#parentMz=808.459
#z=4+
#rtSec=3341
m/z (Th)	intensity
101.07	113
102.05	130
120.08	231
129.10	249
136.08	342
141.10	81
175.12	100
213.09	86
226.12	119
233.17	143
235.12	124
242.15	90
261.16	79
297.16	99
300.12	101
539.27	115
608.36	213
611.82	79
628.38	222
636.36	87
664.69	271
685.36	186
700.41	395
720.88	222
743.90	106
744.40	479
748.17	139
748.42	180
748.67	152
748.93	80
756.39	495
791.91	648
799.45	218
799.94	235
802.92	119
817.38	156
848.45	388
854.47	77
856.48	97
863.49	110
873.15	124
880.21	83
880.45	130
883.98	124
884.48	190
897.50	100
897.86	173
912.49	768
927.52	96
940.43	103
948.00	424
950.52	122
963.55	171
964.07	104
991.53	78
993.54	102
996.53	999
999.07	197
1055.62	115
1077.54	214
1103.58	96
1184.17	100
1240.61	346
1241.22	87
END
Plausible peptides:
  AGLPDSPILDAAIATVQTKVQTLAEVPDKIR [good]
Calculated monoisotopic mass: 3229.7922 Da
Share of listed intensity explained: 20%
Order taken from the database: A1-L3, P4-S6, P7-L9, D10-A12, T15-V16, K19-L23, E25-V26, P27-I30
Labelled peaks:
y1+ 175.12
y5+ 628.38
y7+ 856.48
y8+ 927.52
y13++ 748.93
y14++ 799.45
y15++ 863.49
y17++ 963.55
y18++ 999.07
y19++ 1055.62
y22++ 1184.17
y25+++ 897.50
y28++++ 748.17
b3+ 242.15
y15-H2O++ 854.47
b12-H2O+ 1103.58
a2+ 101.07
imm(E) 102.05
y28++++ isotope 748.42
y28++++ 2nd isotope 748.67

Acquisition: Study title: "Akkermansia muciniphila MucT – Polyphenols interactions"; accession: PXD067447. The specimen is from Akkermansia muciniphila ATCC BAA-835. Sample details: strain: MucT (ATCC BAA-835); material: cells; medium: basal medium; treatment: vehicle control; time: 12 h. Proteins were cut into peptides with trypsin. The instrument in this experiment was Orbitrap Exploris 480; ions were fragmented by HCD.